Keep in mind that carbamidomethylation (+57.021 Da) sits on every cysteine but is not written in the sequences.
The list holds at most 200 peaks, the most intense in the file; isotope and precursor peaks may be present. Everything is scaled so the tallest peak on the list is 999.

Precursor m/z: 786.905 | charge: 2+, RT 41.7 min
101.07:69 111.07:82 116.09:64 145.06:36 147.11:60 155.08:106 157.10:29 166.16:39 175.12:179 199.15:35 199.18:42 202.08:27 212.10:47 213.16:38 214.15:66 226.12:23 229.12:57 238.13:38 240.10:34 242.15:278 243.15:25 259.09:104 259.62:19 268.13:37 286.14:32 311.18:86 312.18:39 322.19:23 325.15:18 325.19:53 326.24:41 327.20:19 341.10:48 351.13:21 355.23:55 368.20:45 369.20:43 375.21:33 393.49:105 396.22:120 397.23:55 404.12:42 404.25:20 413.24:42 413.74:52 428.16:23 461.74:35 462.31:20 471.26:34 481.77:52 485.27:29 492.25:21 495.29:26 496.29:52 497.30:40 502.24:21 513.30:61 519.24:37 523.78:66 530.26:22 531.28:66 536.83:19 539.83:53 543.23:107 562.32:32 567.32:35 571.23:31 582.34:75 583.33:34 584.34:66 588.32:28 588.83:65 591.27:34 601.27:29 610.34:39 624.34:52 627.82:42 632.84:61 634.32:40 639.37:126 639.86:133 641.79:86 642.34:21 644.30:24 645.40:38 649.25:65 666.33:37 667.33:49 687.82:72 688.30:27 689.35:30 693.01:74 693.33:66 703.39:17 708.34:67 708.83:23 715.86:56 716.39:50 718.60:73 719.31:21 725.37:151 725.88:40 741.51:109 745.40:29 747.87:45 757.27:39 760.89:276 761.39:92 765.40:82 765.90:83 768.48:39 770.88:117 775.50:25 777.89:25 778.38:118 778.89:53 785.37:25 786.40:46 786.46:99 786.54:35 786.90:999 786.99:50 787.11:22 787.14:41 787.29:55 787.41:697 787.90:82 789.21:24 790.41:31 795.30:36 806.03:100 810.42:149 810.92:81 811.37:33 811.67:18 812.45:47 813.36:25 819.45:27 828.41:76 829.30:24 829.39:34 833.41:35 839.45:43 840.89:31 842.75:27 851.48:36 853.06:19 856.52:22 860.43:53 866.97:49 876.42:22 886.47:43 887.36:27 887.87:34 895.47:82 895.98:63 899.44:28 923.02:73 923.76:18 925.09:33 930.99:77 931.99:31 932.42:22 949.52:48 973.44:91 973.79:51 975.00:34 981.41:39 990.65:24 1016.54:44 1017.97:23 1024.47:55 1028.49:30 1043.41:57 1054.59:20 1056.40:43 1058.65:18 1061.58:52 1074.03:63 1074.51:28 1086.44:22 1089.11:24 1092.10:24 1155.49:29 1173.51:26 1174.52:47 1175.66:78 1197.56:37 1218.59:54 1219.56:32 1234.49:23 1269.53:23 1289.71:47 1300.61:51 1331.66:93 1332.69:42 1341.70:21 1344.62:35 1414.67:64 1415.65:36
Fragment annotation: 175.12 y1 +R, 322.19 y2 +F, 582.34 y4 +FL, 745.40 y5 +Y, 860.43 y6 +D, 1218.59 y9 +DDK, 1331.66 y10 +L, 666.33 y10++, 715.86 y11++ +V, 242.15 b2 +(carb)-VV, 355.23 b3 +L, 828.41 b7, 601.27 y9-NH3++, 811.37 b7-NH3, 973.44 b8-H2O, 214.15 a2, 777.89 precursor-H2O++, 778.38 precursor-NH3++, 786.90 precursor++, 243.15 b2 isotope
Assignment: (carb)-VVLDDKDYFLFR
Estimated probability: 35%
Could also be: other 65%

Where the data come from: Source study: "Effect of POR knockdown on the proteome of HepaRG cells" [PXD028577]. Sample source (organism): Homo sapiens. Experimental condition: strain: HepaRG; material: differentiated HepaRG cells. Proteins were subjected to digestion with trypsin. Data acquired on 6550 iFunnel Q-TOF LC/MS.